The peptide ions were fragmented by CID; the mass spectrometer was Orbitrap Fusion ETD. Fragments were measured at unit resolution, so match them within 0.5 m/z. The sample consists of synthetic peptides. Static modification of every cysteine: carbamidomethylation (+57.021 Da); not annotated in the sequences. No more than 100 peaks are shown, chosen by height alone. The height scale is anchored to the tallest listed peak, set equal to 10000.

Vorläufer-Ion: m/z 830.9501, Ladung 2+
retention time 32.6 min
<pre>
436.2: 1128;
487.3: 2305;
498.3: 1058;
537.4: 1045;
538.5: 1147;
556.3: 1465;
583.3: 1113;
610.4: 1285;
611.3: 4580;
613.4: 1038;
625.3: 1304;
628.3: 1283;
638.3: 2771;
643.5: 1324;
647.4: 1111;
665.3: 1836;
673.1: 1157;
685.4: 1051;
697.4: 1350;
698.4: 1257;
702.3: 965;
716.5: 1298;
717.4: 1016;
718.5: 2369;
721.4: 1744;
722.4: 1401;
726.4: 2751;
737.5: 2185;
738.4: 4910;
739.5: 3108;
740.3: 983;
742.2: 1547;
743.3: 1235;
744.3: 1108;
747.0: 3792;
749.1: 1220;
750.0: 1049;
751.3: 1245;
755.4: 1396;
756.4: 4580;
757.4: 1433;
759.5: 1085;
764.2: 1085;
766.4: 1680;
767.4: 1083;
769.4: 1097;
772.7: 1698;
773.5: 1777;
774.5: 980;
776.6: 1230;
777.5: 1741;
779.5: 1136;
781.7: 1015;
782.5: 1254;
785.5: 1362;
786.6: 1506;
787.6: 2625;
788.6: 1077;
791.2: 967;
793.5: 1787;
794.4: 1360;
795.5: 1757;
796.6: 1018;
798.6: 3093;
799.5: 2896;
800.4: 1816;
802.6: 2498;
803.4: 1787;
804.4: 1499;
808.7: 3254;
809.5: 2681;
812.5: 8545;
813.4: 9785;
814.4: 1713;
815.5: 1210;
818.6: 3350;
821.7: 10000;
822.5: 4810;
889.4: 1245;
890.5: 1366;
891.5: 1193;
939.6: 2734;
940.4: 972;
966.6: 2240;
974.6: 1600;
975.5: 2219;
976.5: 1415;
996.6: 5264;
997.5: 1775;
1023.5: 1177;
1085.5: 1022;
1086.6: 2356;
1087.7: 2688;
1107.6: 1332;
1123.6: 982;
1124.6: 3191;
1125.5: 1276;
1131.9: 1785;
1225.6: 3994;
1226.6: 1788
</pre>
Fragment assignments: 436.2 is b5, 537.4 is b6, 638.3 is y6, 647.4 is b7-H2O, 665.3 is b7, 737.5 is y7, 747.0 is y15++, 821.7 is precursor-H2O++, 939.6 is y9, 940.4 is y9 13C, 996.6 is y10, 997.5 is y10 13C, 1023.5 is b11, 1107.6 is y11-NH3, 1124.6 is y11, 1125.5 is y11 13C, 1225.6 is y12, 1226.6 is y12 13C
Call: PAGPITQGTTVSAYVAK, 99%
PTMs: none
Chemical formula: C74H121N19O24
Monoisotopic mass: 1659.8832 Da
Precursor error: +1.5 ppm
Explained intensity: 23%
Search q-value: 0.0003
Precursor neutral mass: 1659.886 Da
Order not shown by the fragments: P1-A2, G3-I5, S12-K17